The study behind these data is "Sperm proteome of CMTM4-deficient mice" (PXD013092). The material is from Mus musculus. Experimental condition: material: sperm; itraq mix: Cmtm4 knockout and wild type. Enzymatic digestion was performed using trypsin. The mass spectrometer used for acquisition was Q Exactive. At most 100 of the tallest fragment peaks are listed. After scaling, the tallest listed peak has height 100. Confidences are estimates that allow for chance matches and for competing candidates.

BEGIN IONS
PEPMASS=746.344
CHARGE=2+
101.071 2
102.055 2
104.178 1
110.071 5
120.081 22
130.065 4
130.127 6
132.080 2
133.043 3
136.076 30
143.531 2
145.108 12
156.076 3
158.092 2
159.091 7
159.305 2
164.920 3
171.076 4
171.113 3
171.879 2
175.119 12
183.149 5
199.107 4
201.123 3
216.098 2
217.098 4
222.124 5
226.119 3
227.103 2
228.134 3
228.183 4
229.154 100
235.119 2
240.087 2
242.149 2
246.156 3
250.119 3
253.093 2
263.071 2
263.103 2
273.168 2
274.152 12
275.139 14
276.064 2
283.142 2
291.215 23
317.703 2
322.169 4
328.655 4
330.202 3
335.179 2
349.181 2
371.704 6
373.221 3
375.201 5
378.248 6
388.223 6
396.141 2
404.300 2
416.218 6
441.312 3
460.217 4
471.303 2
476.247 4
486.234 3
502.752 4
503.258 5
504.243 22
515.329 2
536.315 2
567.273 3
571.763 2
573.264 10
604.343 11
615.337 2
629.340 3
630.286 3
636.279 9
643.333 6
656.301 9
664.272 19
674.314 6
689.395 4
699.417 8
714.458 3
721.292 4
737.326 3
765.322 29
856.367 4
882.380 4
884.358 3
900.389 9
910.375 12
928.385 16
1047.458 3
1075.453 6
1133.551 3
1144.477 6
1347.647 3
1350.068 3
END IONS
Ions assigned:
229.154,y2 +PL
330.202,y3 +T
274.152,b1 +[iTRAQ4plex]-E
375.201,b2 +T
504.243,b3 +E
664.272,b4 +C[Carbamidomethyl]
765.322,b5 +T
928.385,b6 +Y
1075.453,b7 +F
486.234,b3-H2O
910.375,b6-H2O
1144.477,b8-H2O
246.156,a1
476.247,a3
636.279,a4
737.326,a5
900.389,a6
1047.458,a7
171.113,internal-TP-CO
199.107,internal-TP
102.055,imm(E)
120.081,imm(F)
133.043,imm(C(cam))
136.076,imm(Y)
145.108,cleaved tag
Proposed sequence: [iTRAQ4plex]-ETEC[Carbamidomethyl]TYFSTPL 99%
PTMs: an iTRAQ 4-plex tag on the N-terminus and carbamidomethylation on C4
Monoisotopic mass: 1490.6721 Da
Organism: Mus musculus
Stretches of unproven order: P10-L11